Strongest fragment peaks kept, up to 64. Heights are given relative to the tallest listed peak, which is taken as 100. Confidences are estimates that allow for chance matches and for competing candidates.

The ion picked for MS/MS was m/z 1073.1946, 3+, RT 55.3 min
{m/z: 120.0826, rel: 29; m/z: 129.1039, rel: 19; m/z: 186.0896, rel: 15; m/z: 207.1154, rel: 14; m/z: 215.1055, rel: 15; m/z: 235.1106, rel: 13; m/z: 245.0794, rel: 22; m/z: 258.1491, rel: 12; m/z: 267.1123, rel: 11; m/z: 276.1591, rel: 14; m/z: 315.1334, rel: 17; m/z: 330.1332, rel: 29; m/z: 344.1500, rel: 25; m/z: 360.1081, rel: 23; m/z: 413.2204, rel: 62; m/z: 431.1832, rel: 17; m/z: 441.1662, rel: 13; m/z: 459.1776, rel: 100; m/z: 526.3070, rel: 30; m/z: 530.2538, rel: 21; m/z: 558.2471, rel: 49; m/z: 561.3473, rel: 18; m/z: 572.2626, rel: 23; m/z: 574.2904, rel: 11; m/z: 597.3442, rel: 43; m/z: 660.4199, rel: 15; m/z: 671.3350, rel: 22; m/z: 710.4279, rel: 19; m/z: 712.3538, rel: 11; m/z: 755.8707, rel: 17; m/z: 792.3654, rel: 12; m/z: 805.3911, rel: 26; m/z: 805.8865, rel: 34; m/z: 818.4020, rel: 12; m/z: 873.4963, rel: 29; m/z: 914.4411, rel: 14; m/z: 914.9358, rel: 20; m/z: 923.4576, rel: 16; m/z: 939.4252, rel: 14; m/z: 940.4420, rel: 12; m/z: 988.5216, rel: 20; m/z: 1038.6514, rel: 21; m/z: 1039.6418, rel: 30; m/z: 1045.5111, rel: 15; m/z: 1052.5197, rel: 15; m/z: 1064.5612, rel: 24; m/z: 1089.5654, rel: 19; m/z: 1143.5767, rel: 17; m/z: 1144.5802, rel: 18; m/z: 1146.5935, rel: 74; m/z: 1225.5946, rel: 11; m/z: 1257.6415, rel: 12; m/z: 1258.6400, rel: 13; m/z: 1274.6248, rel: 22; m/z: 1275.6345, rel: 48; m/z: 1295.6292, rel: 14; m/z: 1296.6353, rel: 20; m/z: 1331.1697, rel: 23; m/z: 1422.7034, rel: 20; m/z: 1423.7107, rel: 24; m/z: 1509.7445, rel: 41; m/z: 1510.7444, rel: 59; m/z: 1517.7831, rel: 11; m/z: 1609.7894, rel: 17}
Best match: VDDEVLFDKYAGQEVSFEGTDYLALHEK (very high, 99%)
Modifications: none | Theoretical neutral mass: 3216.5139 Da | Explained intensity: 71% | Bonds covered: 20 of 27 | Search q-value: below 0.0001 | Precursor neutral mass: 3216.562 Da | Order not shown by the fragments: V1-D2, D8-A11, G12-E14, E27-K28
Peak annotations:
  459.1776 b4
  1146.5935 y10
  413.2204 y3
  1510.7444 y13 iso1
  558.2471 b5
  1275.6345 y11
  597.3442 y5
  1509.7445 y13
  805.8865 b14^2+ iso1
  526.3070 y4
  873.4963 y7
  330.1332 b3
  120.0826 imm F
  805.3911 b14^2+
  344.1500 internal-DEV
  1423.7107 y12 iso1
  360.1081 internal-DDE
  671.3350 b6
  245.0794 internal-DE
  530.2538 a5
  1422.7034 y12
  1296.6353 b11 iso1
  988.5216 y8
  1089.5654 y9
  129.1039 y1-H2O
  710.4279 y6
  431.1832 a4
  315.1334 internal-GQE
  215.1055 b2
  186.0896 internal-GQ
  1295.6292 b11
  276.1591 y2
  207.1154 y3^2+
  235.1106 internal-YA
  441.1662 b4-H2O
  818.4020 b7
  258.1491 y2-H2O
  267.1123 internal-HE

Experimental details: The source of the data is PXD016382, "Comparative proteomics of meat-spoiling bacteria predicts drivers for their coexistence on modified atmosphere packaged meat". The sample: material: bacterial cells; medium: meat simulation medium; time: exponential growth phase. Enzyme used for proteolysis: trypsin. Fragment spectra were generated by HCD and measured on Q Exactive HF-X.